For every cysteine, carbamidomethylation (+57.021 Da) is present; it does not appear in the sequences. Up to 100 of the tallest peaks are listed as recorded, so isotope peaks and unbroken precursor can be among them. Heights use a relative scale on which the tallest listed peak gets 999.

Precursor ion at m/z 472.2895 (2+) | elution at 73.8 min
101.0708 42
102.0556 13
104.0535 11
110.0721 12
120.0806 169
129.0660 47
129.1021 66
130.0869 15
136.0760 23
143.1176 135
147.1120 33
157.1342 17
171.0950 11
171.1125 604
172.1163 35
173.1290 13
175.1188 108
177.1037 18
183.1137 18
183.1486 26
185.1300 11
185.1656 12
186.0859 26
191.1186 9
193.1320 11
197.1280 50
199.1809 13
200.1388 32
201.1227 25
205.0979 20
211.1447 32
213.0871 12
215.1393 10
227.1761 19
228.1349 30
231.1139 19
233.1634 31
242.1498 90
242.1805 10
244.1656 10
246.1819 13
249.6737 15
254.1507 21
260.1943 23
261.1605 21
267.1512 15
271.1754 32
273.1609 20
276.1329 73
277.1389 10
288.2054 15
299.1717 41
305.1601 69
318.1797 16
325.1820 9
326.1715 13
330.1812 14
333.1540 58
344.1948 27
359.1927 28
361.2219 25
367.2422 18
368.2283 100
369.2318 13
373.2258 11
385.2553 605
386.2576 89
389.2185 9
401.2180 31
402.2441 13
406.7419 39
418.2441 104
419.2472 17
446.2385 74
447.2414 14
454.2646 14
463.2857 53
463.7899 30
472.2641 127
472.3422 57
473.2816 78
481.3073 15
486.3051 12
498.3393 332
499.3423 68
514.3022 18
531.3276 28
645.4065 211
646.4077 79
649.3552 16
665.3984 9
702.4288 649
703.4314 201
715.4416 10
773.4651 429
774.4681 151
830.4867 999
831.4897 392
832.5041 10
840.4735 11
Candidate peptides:
- LGAGFIPIR (99%)
Molecular formula: C45H74N12O10 | Precursor mass error: -0.7 ppm | Intensity explained: 83% | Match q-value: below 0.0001 | From protein: Adenine phosphoribosyltransferase (apt, A0A415NGH2) | Precursor neutral mass: 942.564 Da | Order not fixed by the main ion series: none
Peak labels: 175.1188 (y1); 288.2054 (y2); 385.2553 (y3); 498.3393 (y4); 249.6737 (y4++); 645.4065 (y5); 702.4288 (y6); 773.4651 (y7); 830.4867 (y8); 171.1125 (b2); 242.1498 (b3); 299.1717 (b4); 446.2385 (b5); 271.1754 (y2-NH3); 367.2422 (y3-H2O); 368.2283 (y3-NH3); 143.1176 (a2); 418.2441 (a5); 463.2857 (prec-H2O++); 101.0708 (int GA-CO); 129.0660 (int GA); 177.1037 (int GF-CO); 183.1486 (int IP-CO); 186.0859 (int GAG); 205.0979 (int GF); 211.1447 (int IP); 233.1634 (int FI-CO); 261.1605 (int FI); 276.1329 (int AGF); 318.1797 (int GFI); 333.1540 (int GAGF); 389.2185 (int AGFI); 120.0806 (F immonium); 172.1163 (b2 M+1); 277.1389 (int AGF M+1); 369.2318 (y3-NH3 M+1); 386.2576 (y3 M+1); 419.2472 (a5 M+1); 447.2414 (b5 M+1); 463.7899 (prec-H2O++ M+1); 499.3423 (y4 M+1); 646.4077 (y5 M+1); 703.4314 (y6 M+1); 774.4681 (y7 M+1); 831.4897 (y8 M+1)

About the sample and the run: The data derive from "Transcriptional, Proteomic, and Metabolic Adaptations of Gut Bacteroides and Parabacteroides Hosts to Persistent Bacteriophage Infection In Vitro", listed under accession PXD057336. Digestion protease: trypsin. Measured on Orbitrap Exploris 480 (HCD).